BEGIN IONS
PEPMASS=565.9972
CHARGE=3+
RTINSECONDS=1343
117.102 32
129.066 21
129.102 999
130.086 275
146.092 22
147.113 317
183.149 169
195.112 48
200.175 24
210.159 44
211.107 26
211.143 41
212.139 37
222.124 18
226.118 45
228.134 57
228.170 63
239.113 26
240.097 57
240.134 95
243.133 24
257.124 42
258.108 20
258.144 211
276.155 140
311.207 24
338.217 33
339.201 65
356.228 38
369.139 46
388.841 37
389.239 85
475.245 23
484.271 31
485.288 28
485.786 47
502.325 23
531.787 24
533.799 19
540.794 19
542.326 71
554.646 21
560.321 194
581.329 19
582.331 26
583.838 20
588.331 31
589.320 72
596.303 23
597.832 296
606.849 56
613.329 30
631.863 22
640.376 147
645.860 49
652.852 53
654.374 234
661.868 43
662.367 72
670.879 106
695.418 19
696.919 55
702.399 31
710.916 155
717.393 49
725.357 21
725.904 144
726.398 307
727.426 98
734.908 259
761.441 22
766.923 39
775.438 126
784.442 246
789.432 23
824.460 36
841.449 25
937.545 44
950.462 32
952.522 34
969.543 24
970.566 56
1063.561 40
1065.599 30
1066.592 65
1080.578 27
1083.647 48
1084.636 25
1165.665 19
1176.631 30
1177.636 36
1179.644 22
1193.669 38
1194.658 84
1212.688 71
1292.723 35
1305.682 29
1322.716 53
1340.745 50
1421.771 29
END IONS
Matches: {"KVQQELSRPQILEK": 0.99}
Calculated mass: 1694.9679 Da
Precursor mass error: +1.1 ppm
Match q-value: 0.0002
Fragment annotation: {"129.102": "y(1)-18", "147.113": "y(1)", "726.398": "y(12)-17^2", "597.832": "b(10)^2", "130.086": "y(1)-17", "734.908": "y(12)^2", "784.442": "y(13)^2", "654.374": "b(11)^2", "258.144": "y(2)-18", "560.321": "parent-17^3", "710.916": "b(12)^2", "725.904": "y(12)-18^2", "276.155": "y(2)", "775.438": "b(13)^2", "670.879": "y(11)^2", "727.426": "y(6)", "389.239": "y(3)", "1194.658": "b(10)", "589.320": "b(10)-17^2", "662.367": "y(11)-17^2", "1212.688": "y(10)", "542.326": "y(9)^2", "1066.592": "b(9)", "339.201": "b(3)-17", "228.170": "b(2)", "228.134": "int VQ", "240.097": "int QE-18", "970.566": "y(8)", "606.849": "y(10)^2", "1340.745": "y(11)", "645.860": "b(11)-17^2", "1083.647": "y(9)", "485.786": "y(8)^2", "226.118": "int PQ", "210.159": "b(2)-18", "661.868": "y(11)-18^2", "257.124": "int QQ", "211.143": "b(2)-17", "766.923": "b(13)-17^2", "356.228": "b(3)", "1177.636": "b(10)-17", "952.522": "b(8)-17", "338.217": "b(3)-18", "702.399": "b(12)-17^2", "613.329": "b(5)", "200.175": "a(2)", "969.543": "b(8)", "243.133": "int EL", "596.303": "b(5)-17", "502.325": "y(4)", "258.108": "int QE", "581.329": "int PQILE", "533.799": "b(9)^2"}

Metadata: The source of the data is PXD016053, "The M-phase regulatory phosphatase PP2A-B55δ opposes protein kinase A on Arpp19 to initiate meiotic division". The sample was sourced from Xenopus laevis. Proteins trypsin-digested overnight, desalted on ZipTip C18; nanoLC (50 cm PepMap C18, 98 min gradient) on Q Exactive Plus, full scan 70,000 resolution, HCD Top20 data-dependent MS/MS. enzyme=trypsin. Measurements were performed with Q Exactive Plus as the instrument.